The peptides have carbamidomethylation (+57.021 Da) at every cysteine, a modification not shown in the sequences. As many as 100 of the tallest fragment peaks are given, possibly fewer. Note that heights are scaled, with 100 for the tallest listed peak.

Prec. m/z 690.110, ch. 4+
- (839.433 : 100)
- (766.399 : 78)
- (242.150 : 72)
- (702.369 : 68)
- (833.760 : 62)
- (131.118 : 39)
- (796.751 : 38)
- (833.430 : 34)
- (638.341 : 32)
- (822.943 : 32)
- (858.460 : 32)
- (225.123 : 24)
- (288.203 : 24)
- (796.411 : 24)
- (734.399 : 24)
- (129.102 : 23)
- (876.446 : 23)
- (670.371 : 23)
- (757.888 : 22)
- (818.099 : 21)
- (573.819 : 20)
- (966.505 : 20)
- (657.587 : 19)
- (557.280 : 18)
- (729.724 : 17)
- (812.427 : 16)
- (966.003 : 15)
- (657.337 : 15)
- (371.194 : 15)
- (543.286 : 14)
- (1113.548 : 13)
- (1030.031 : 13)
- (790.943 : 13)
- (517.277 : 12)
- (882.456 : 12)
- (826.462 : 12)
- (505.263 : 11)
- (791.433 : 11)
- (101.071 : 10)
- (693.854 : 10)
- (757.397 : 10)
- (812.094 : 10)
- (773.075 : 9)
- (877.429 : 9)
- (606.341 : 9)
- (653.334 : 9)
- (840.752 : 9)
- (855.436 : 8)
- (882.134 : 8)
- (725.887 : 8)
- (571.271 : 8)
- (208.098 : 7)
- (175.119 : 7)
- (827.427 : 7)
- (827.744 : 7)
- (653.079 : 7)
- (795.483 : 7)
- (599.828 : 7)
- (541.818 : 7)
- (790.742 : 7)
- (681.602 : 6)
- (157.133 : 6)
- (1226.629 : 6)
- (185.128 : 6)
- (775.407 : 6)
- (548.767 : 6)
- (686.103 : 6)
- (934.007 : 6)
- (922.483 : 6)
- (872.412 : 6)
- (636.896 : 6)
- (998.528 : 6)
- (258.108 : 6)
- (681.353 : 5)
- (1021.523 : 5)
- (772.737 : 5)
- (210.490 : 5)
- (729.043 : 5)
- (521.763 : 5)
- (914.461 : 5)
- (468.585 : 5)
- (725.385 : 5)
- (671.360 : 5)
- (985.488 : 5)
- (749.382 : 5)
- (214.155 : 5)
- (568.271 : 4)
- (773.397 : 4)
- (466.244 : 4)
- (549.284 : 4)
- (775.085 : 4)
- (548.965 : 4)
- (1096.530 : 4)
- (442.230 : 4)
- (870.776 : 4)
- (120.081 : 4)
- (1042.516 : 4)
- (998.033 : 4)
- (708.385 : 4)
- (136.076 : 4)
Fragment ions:
175.119	y1 +R
288.203	y2 +L
517.277	y8++
573.819	y9++ +L
638.341	y10++ +E
702.369	y11++ +Q
468.585	y11+++
766.399	y12++ +Q
822.943	y13++ +L
548.965	y13+++
858.460	y14++ +A
922.483	y15++ +Q
966.003	y16++ +S
1030.031	y17++ +Q
729.724	y18+++ +K
772.737	y19+++ +E
796.411	y20+++ +A
839.433	y21+++ +E
242.150	b2 +LQ
371.194	b3 +E
442.230	b4 +A
571.271	b5 +E
827.427	b7 +KQ
914.461	b8 +S
1042.516	b9 +Q
521.763	b9++
1113.548	b10 +A
557.280	b10++
1226.629	b11 +L
541.818	y9-CH4SO++
606.341	y10-CH4SO++
670.371	y11-CH4SO++
693.854	y11-NH3++
734.399	y12-CH4SO++
757.397	y12-H2O++
757.888	y12-NH3++
790.943	y13-CH4SO++
826.462	y14-CH4SO++
934.007	y16-CH4SO++
998.033	y17-CH4SO++
1021.523	y17-NH3++
225.123	b2-NH3
681.353	b6-H2O
1096.530	b10-NH3
548.767	b10-NH3++
214.155	a2
157.133	internal-AL-CO
185.128	internal-AL
258.108	internal-QE
101.071	imm(Q)
773.075	y19+++ isotope
796.751	y20+++ isotope
966.505	y16++ isotope
998.528	y17-CH4SO++ isotope
Interpretation: LQEAEKQSQALQQELAM[+15.9949]LREELR
Estimated probability: 0.99
Modified residues: oxidation on M17; Calculated monoisotopic mass: 2756.4127 Da; Cleavages seen: 16 of 22; Protein match: Serine/threonine-protein kinase MRCK gamma (CDC42BPG, Q6DT37); Position in protein: 777-799; Residues the ladder does not order: L1-Q2, A16-E21

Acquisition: Biological source: Homo sapiens. Recorded for this sample: material: cultured breast cancer cells. enzyme=trypsin. Note that fragmentation was by HCD.